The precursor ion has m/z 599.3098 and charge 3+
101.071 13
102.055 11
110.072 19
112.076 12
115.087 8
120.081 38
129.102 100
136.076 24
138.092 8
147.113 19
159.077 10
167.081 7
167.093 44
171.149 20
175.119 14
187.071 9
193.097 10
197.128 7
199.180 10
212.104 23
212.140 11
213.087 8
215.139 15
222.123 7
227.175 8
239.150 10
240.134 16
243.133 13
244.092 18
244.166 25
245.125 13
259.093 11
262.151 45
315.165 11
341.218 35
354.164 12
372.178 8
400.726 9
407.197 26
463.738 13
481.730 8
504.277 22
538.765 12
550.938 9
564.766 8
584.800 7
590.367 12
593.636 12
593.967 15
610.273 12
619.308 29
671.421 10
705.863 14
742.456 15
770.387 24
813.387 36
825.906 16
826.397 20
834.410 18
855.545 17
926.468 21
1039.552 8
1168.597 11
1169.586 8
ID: KQELEEILH[Carbamidomethyl]DLESR - very likely, 90%
Chemical formula: C76H126N22O28 | Monoisotopic mass: 1794.9112 Da | Mass error: -2.0 ppm | Source protein: Myosin-10 (PAL_GLEAN10010236, L5JXR9) | Position in protein: 945-958 | Species: Pteropus alecto | Precursor neutral mass: 1794.908 Da
Peak identities: 262.151 -> y_2 | 813.387 -> y_6 | 619.308 -> y_5 | 407.197 -> y_6^2+ | 770.387 -> y_12^2+ | 504.277 -> y_4 | 926.468 -> y_7 | 110.072 -> immonium H | 834.410 -> y_13^2+ | 240.134 -> b_2-NH3 | 825.906 -> y_13-NH3^2+ | 593.967 -> parent-NH3^3+ iso1 | 705.863 -> y_11^2+ | 175.119 -> y_1 | 101.071 -> immonium Q | 245.125 -> y_2-NH3 | 463.738 -> y_7^2+ | 593.636 -> parent-NH3^3+ | 354.164 -> int ELE-H2O | 1168.597 -> y_9 | 102.055 -> immonium E | 239.150 -> b_2-H2O | 372.178 -> int ELE | 1039.552 -> y_8 | 584.800 -> y_9^2+

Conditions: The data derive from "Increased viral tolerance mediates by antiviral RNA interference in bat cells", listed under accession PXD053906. Sample origin: Pteropus alecto. Conditions of this sample: strain: PaKi (bat kidney cell line); material: cell lysate immunoprecipitate; treatment: Sindbis virus (SINV-GFP) infection; dose: MOI 0.5; time: 24 h post infection; extract: J2 anti-dsRNA antibody pull-down. Digested with trypsin. Spectra were acquired by HCD fragmentation; the instrument was Q Exactive HF.